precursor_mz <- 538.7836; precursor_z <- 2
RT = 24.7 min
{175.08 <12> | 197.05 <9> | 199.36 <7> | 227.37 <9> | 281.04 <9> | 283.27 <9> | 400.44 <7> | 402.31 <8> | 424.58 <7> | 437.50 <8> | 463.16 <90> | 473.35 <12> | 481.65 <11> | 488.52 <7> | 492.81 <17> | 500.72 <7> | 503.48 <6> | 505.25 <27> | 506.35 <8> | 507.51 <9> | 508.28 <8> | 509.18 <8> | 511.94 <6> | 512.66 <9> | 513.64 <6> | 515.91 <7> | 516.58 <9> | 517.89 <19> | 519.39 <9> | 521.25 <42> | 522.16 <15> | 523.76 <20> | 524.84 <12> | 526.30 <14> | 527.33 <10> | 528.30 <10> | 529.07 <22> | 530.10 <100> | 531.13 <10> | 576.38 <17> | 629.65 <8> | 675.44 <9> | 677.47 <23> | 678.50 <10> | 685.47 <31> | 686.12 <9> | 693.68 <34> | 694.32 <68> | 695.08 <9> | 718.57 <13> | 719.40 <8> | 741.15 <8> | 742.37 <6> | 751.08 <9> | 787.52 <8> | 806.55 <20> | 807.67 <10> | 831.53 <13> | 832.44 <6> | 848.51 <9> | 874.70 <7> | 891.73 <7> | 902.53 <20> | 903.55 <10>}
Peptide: (cam)-GREFGNLAR [possible]; alternatively GRE(cam)FGNLAR [unlikely]
The fragments leave the site open.
Precursor neutral mass: 1075.553 Da
Assigned peaks, taking the likeliest candidate:
{175.08 <12> <y1+> | 197.05 <9> <n/a> | 199.36 <7> <n/a> | 227.37 <9> <n/a> | 281.04 <9> <n/a> | 283.27 <9> <n/a> | 400.44 <7> <b3+> | 402.31 <8> <n/a> | 424.58 <7> <n/a> | 437.50 <8> <n/a> | 463.16 <90> <n/a> | 473.35 <12> <y4+> | 481.65 <11> <n/a> | 488.52 <7> <n/a> | 492.81 <17> <n/a> | 500.72 <7> <n/a> | 503.48 <6> <n/a> | 505.25 <27> <n/a> | 506.35 <8> <n/a> | 507.51 <9> <n/a> | 508.28 <8> <n/a> | 509.18 <8> <n/a> | 511.94 <6> <n/a> | 512.66 <9> <n/a> | 513.64 <6> <n/a> | 515.91 <7> <n/a> | 516.58 <9> <n/a> | 517.89 <19> <n/a> | 519.39 <9> <a4+> | 521.25 <42> <n/a> | 522.16 <15> <n/a> | 523.76 <20> <n/a> | 524.84 <12> <n/a> | 526.30 <14> <n/a> | 527.33 <10> <n/a> | 528.30 <10> <n/a> | 529.07 <22> <n/a> | 530.10 <100> <p-H2O++> | 531.13 <10> <n/a> | 576.38 <17> <a5+> | 629.65 <8> <n/a> | 675.44 <9> <n/a> | 677.47 <23> <y6+> | 678.50 <10> <y6+ isotope> | 685.47 <31> <n/a> | 686.12 <9> <n/a> | 693.68 <34> <n/a> | 694.32 <68> <n/a> | 695.08 <9> <n/a> | 718.57 <13> <n/a> | 719.40 <8> <n/a> | 741.15 <8> <n/a> | 742.37 <6> <n/a> | 751.08 <9> <n/a> | 787.52 <8> <n/a> | 806.55 <20> <y7+> | 807.67 <10> <y7+ isotope> | 831.53 <13> <b7+> | 832.44 <6> <b7+ isotope> | 848.51 <9> <n/a> | 874.70 <7> <n/a> | 891.73 <7> <n/a> | 902.53 <20> <b8+> | 903.55 <10> <b8+ isotope>}

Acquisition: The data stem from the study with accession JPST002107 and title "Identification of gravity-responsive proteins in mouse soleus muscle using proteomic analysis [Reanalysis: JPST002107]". Organism of origin: Mus musculus. The proteins had been digested by trypsin. Measured on LTQ Orbitrap Elite (CID). Fragment masses are of low resolution, good to about 0.5 m/z.